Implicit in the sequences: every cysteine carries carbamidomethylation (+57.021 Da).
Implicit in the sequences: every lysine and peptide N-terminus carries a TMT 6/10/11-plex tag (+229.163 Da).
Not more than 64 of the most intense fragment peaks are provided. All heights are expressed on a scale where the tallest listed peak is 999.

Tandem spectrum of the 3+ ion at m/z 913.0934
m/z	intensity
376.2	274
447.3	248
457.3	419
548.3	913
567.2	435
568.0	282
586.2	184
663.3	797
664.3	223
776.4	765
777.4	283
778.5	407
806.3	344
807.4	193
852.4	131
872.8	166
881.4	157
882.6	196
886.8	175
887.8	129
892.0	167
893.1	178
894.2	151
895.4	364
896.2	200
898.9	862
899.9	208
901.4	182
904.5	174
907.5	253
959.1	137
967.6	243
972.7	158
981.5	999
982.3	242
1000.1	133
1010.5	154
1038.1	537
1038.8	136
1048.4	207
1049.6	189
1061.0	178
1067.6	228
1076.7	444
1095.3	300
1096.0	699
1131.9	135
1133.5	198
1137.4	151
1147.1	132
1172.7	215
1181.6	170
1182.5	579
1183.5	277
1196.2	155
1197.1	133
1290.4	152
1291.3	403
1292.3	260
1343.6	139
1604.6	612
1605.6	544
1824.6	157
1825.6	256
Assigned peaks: 981.5 [b14++] | 548.3 [y3] | 663.3 [y4] | 776.4 [y5] | 1604.6 [b11] | 1182.5 [b8] | 1605.6 [b11 iso1] | 1038.1 [b15++] | 1076.7 [y16++ or y7] | 567.2 [y8++] | 457.3 [b2 or y6++] | 778.5 [y11++] | 806.3 [b5] | 1095.3 [b16++] | 777.4 [y5 iso1] | 1183.5 [b8 iso1] | 376.2 [y1] | 907.5 [b6] | 447.3 [y2] | 1067.6 [b7 or y16-H2O++] | 664.3 [y4 iso1] | 1048.4 [y15++] | 1133.5 [y8] | 807.4 [b5 iso1] | 586.2 [b3] | 1181.6 [b18++] | 1824.6 [b13] | 1137.4 [b17-NH3++ or b17-H2O++]
Likeliest peptide: VQEGYTCDCFDGYHLDTAK (prob. 0.99)
Elemental formula: C113[13C]8H179N27[15N]2O39S2; Error: +0.7 ppm; Protein: Latent-transforming growth factor beta-binding protein 1 (LTBP1, Q14766); Protein positions: 1639-1657; Neutral mass: 2736.258 Da; Order not shown by the fragments: V1-E3, C7-D8, C9-D11, G12-Y13

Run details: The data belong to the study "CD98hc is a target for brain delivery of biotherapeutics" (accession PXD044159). Sample from Homo sapiens. Proteolysis: trypsin. Spectra were recorded on Orbitrap Fusion using CID fragmentation. Low-resolution MS/MS; allow 0.5 m/z on fragment masses.